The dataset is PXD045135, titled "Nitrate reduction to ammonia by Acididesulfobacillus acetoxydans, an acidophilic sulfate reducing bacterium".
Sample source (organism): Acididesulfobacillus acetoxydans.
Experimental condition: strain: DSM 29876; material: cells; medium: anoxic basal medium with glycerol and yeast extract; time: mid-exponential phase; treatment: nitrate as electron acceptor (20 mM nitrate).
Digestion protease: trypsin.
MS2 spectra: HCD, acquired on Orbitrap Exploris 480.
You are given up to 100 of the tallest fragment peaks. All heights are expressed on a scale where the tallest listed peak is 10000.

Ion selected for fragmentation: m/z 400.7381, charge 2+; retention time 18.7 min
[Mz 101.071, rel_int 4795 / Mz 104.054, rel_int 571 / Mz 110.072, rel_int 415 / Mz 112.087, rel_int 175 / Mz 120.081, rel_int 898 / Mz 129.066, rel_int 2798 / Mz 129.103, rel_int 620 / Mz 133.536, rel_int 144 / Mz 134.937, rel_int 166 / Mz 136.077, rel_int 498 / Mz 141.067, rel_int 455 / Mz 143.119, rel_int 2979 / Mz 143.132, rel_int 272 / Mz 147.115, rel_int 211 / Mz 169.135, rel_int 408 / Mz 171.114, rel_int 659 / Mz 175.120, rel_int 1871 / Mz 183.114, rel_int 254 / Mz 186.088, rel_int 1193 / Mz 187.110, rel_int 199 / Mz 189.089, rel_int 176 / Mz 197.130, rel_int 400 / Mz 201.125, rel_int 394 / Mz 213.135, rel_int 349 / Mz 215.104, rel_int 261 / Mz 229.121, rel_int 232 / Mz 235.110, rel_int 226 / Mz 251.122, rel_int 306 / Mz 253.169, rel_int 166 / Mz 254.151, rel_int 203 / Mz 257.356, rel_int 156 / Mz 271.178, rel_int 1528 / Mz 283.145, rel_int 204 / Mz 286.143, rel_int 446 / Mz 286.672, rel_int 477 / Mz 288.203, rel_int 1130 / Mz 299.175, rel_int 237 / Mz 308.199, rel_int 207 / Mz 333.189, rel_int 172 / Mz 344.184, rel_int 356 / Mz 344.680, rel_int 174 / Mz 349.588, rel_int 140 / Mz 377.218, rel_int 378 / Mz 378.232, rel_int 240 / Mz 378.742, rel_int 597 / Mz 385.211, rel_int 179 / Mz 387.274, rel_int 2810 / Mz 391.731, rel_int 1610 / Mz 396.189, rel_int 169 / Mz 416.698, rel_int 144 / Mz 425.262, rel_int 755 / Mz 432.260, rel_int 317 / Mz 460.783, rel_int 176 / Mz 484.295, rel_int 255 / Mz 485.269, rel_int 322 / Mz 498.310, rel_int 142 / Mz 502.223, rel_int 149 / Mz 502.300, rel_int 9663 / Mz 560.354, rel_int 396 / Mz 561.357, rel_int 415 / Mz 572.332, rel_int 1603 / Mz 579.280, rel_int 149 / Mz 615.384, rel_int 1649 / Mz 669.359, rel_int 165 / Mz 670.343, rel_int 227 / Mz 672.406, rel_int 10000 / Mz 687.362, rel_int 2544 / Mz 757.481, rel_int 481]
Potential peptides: {"GAGLDVLR": "firm"}
Modified residues: none; Molecular formula: C34H61N11O11; Matched intensity: 73%; Bond coverage: 6 of 7; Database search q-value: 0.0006; Source protein: UDP-N-acetylglucosamine 1-carboxyvinyltransferase (murA, A0A8S0Y4E0); Protein's organism: Acididesulfobacillus acetoxydans; Observed mass: 799.462 Da
Interpreted peaks: 101.071 a2, 112.087 immonium R-17, 129.066 b2, 143.119 internal GL-28, 171.114 internal GL, 175.120 y1, 186.088 b3, 187.110 internal DV-28, 201.125 internal LD-28, 215.104 internal DV, 229.121 internal LD, 271.178 y2-17, 286.143 internal GLD, 288.203 y2, 299.175 b4, 308.199 y5(2+), 385.211 internal GLDV, 387.274 y3, 391.731 parent-18(2+), 396.189 b5-18, 484.295 y4-18, 485.269 y4-17, 502.300 y4, 615.384 y5, 672.406 y6